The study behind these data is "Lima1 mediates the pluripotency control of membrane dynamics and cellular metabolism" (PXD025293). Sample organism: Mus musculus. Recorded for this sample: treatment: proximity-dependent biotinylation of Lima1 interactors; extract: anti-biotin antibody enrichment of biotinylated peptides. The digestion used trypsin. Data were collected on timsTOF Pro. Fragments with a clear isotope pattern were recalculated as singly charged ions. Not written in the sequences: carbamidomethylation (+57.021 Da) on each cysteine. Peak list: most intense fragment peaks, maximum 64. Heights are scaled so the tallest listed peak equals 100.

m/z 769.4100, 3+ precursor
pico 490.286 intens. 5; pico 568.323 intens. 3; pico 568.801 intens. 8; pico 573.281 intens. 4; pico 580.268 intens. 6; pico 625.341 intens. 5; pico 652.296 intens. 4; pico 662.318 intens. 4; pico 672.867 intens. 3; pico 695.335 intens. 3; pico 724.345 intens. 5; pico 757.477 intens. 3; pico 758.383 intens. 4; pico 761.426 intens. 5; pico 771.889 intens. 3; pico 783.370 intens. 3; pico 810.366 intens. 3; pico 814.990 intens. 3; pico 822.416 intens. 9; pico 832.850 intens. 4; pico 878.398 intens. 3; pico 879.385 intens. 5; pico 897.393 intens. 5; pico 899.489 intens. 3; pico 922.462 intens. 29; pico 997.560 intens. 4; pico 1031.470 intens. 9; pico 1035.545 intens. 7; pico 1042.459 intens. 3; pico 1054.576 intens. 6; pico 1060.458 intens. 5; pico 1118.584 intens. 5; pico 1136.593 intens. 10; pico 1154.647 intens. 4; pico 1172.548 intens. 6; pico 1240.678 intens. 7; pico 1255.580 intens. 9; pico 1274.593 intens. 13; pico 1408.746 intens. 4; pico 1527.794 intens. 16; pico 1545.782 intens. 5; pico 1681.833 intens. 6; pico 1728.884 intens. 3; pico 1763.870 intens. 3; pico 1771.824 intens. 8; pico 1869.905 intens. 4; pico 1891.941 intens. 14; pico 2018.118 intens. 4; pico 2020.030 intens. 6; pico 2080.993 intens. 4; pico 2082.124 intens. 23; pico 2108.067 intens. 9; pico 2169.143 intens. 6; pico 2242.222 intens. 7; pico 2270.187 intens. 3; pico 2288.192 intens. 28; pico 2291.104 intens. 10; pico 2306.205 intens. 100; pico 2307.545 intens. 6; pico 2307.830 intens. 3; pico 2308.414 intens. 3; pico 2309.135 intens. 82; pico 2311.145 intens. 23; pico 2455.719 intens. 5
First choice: HSPQLVVHVGVSGM(+15.99)ATTVTLEK (90%)
Share of listed intensity explained: 32% | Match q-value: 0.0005
Identified fragments:
y4: 490.286
b11-H2O^2+: 568.323
b15^2+: 758.383
b7: 761.426
b9: 997.560
b10: 1054.576
b12: 1240.678
y14: 1408.746
y15-H2O: 1527.794
y15: 1545.782
y20-CH4SO: 2018.118
y20: 2082.124
y21: 2169.143
precursor: 2306.205